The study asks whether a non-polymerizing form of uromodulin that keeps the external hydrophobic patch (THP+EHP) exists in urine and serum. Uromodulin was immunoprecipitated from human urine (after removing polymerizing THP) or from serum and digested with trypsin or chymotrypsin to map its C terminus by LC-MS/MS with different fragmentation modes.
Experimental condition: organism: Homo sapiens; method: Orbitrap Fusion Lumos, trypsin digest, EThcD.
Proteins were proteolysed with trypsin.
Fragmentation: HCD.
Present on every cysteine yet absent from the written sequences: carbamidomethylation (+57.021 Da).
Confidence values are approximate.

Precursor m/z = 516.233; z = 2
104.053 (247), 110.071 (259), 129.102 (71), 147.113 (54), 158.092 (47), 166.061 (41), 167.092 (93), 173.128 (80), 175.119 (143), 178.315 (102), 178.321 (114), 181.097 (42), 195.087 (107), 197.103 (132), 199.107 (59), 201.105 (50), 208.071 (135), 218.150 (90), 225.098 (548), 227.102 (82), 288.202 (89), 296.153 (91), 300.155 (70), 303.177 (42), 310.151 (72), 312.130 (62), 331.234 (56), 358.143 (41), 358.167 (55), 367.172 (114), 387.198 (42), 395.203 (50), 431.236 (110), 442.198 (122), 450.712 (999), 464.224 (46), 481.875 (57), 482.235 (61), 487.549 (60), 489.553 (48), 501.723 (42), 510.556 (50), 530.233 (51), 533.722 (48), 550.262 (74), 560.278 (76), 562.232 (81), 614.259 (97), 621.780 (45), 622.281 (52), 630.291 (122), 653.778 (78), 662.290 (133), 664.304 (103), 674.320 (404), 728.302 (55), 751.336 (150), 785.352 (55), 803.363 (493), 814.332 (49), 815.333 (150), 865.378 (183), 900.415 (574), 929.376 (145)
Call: MPENEQQR [99%]
Modifications: none
Calculated mass: 1030.4502 Da
Residues whose order the peaks leave open: none
Fragment annotation: 104.05 immonium M | 158.09 y1-NH3 | 175.12 y1 | 199.11 internal-PE-CO | 201.11 a2 | 227.10 internal-PE | 303.18 y2 | 358.14 b3 | 431.24 y3 | 442.20 y7-NH3(2+) | 450.71 y7(2+) | 560.28 y4 | 674.32 y5 | 785.35 y6-H2O | 803.36 y6 | 900.42 y7